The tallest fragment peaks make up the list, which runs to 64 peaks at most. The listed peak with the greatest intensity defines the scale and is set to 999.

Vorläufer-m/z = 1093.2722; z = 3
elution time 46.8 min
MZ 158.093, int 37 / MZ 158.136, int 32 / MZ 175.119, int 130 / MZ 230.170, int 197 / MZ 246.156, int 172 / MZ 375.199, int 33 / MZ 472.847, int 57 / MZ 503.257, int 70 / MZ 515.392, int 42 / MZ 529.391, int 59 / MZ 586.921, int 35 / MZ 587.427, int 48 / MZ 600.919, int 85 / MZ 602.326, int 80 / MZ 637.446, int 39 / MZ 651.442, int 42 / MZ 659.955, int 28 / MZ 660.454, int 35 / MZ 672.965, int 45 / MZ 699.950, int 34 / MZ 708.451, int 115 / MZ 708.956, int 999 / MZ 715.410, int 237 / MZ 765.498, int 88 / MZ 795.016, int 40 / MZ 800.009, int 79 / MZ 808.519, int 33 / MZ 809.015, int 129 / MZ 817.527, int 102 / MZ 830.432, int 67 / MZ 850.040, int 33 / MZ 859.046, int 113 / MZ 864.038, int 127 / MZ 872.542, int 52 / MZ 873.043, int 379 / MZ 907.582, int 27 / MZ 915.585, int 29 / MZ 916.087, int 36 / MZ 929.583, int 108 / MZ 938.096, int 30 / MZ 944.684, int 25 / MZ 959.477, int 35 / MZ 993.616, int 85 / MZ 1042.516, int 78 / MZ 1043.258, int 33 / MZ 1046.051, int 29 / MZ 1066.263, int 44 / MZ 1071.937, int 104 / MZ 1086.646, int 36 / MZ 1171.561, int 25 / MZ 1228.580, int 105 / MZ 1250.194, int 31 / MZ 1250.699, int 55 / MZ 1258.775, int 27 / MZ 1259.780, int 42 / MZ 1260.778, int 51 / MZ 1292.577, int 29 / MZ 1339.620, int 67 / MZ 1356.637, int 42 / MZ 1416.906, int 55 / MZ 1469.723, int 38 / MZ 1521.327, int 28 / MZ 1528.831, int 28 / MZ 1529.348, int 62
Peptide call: (tmt)-K(tmt)K(tmt)LE(me)TDISQIQGEM(ox)EDIVQEAR (strong)
Chemical formula: C132[13C]12H244N33[15N]3O47S; Calculated mass: 3276.7844 Da; Mass error: +3.2 ppm; Explained intensity: 74%; Precursor neutral mass: 3276.795 Da; Residues the ladder does not order: G12-E13
Peak identities: b6 2+ 708.956 | b9 2+ 873.043 | y6 715.410 | whole tag 230.170 | y2 246.156 | y1 175.119 | b8 2+ 809.015 | b9-H2O 2+ 864.038 | b10 2+ 929.583 | y11-CH4SO 1228.580 | precursor-CH4SO 3+ 1071.937 | b7 2+ 765.498 | b4 2+ 600.919 | b11 2+ 993.616 | y5 602.326 | b8-H2O 2+ 800.009 | y9-CH4SO 1042.516 | y4 503.257 | y7 830.432 | b3 2+ 529.391 | b2 2+ 472.847 | b6 1416.906 | b1 587.427 | y12-CH4SO 1356.637 | b5 2+ 651.442 | y13-CH4SO 1469.723 | y1-NH3 158.093 | b13 2+ 1086.646 | y8 959.477 | b6-H2O 2+ 699.950 | y3 375.199 | y11 1292.577 | b2 944.684 | y10-CH4SO 1171.561

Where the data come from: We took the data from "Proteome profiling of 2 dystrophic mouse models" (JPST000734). The analysed material came from Mus musculus. Digested with trypsin. Instrument: Q Exactive, HCD.